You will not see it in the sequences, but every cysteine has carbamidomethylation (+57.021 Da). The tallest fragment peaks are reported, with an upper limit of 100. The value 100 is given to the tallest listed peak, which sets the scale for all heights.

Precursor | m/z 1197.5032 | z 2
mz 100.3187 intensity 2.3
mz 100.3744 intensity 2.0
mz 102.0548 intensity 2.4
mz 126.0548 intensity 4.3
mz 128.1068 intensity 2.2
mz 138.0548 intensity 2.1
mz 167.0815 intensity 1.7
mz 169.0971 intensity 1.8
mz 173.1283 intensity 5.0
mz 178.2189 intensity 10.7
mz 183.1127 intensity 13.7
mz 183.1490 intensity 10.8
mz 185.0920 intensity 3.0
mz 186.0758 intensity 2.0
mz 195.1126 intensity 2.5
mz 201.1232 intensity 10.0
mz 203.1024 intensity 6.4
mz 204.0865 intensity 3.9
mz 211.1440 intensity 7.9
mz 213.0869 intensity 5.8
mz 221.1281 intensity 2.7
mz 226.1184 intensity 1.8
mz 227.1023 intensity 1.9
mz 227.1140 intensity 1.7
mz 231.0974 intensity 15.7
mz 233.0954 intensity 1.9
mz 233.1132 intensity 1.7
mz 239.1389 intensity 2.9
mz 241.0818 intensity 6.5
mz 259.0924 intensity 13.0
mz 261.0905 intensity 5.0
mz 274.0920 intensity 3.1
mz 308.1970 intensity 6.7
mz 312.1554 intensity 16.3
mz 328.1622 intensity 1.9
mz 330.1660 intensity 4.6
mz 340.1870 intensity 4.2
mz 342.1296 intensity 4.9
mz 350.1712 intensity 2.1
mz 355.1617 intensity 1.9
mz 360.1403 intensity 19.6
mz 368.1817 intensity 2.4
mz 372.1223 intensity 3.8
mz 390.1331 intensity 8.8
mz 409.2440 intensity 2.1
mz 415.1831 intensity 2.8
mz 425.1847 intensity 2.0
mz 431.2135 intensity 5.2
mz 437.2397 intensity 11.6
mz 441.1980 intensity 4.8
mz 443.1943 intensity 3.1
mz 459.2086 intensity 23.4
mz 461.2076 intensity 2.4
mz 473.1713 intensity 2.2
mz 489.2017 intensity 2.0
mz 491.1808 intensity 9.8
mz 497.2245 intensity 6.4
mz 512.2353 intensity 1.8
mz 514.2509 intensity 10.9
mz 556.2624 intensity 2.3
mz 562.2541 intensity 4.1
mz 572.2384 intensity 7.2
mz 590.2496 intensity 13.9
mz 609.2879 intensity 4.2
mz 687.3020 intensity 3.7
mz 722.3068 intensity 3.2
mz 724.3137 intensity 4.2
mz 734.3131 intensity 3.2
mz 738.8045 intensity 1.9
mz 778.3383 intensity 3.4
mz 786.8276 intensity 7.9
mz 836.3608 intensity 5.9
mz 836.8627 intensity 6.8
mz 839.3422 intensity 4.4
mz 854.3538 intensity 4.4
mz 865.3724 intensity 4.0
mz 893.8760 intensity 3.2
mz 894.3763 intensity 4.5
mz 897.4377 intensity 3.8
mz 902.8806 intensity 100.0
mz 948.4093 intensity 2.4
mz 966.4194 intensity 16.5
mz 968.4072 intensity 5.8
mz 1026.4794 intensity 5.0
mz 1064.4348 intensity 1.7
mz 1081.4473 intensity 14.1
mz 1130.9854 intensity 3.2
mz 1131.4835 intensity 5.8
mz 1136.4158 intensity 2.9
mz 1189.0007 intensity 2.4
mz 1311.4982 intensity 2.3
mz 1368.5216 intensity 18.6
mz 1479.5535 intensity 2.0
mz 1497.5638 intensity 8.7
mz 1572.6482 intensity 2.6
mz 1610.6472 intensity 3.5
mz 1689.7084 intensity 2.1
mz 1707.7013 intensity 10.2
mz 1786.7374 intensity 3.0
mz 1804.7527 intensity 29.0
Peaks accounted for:
233.11  y2
778.34  y6
865.37  y7
966.42  y8
1081.45  y9
1311.50  y11
1368.52  y12
1497.56  y13
1610.65  y14
1707.70  y15
854.35  y15++
1804.75  y16
902.88  y16++
968.41  y17++
201.12  b2
330.17  b3
459.21  b4
590.25  b5
687.30  b6
897.44  b8
1026.48  b9
1130.99  b20++
948.41  y8-H2O
1479.55  y13-H2O
1786.74  y16-H2O
893.88  y16-H2O++
183.11  b2-H2O
312.16  b3-H2O
441.20  b4-H2O
572.24  b5-H2O
173.13  a2
431.21  a4
562.25  a5
183.15  internal PL-CO
195.11  internal PP
203.10  internal TE-CO
211.14  internal PL
213.09  internal TE-H2O
231.10  internal TE
233.10  internal EM-CO
241.08  internal EE-H2O
259.09  internal EE
261.09  internal EM
308.20  internal PPL
340.19  internal PLE
342.13  internal TEE-H2O
360.14  internal TEE
372.12  internal EEM-H2O
390.13  internal EEM
415.18  internal LEGD
437.24  internal PPLE
489.20  internal MEEV
491.18  internal TEEM
512.24  internal PLEGD
609.29  internal PPLEGD
102.05  Imm-E
894.38  y16-H2O++ isotope
1131.48  b20++ isotope
Proposed sequence: VTEEMPPLEGDDDTSRMEEVD
P(correct): 99%
Also possible: -
Modified residues: none | Monoisotopic mass: 2392.9887 Da | Precursor mass error: +1.3 ppm | Bonds covered: 15 of 20 | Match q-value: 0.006 | Neutral mass: 2392.992 Da | Order not shown by the fragments: V1-T2, R16-E19

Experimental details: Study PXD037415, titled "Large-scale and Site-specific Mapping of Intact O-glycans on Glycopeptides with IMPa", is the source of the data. Organisms in this study: Homo sapiens and Mus musculus. Lysis, reduction/alkylation, trypsin digestion, lysine guanidination; glycopeptide enrichment (RAX or VVA), conjugation to AminoLink resin, IMPa release; nanoLC on UltiMate 3000 with Orbitrap Fusion Lumos, HCD-pd-EThcD or HCD MS2. The enzyme used for digestion was trypsin. Mass spectrometer: Orbitrap Fusion Lumos. Fragmentation method: HCD.